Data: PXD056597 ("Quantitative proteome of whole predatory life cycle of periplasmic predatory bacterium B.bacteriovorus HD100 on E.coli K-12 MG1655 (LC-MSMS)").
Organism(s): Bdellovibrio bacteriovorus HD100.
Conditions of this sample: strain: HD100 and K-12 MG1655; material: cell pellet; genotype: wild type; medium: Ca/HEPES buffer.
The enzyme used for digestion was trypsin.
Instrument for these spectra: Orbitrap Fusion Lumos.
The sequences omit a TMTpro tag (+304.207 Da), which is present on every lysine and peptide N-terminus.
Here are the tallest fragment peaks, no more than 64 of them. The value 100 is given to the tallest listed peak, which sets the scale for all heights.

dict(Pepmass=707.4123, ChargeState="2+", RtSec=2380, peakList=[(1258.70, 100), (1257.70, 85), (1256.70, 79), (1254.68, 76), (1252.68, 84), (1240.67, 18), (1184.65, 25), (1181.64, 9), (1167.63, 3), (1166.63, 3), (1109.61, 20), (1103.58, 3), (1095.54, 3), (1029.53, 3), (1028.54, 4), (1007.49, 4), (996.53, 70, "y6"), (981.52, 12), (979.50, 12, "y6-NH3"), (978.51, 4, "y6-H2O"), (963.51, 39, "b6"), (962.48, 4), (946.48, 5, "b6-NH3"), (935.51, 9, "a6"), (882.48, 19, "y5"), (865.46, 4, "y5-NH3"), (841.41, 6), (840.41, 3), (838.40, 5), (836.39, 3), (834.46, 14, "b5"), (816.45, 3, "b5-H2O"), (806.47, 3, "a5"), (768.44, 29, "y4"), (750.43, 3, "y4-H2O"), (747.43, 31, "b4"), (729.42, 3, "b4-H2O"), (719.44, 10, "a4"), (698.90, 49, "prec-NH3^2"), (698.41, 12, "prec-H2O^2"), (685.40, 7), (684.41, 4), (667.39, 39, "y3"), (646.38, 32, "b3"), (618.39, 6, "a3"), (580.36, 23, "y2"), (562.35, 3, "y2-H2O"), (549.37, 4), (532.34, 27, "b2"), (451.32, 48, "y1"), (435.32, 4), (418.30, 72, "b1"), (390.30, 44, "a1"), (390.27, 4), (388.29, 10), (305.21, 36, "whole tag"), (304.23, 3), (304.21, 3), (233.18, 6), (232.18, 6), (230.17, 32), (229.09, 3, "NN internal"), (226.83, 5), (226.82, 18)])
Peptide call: INNTSEK
Reliability: secure, 99%
Formula: C48[13C]14H106N12[15N]4O20 | Monoisotopic mass: 1412.8120 Da | Protein: NADH dehydrogenase I chain G (nuoG, Q6MIR8) | Location: 50-56 | Precursor neutral mass: 1412.810 Da | Order taken from the database: none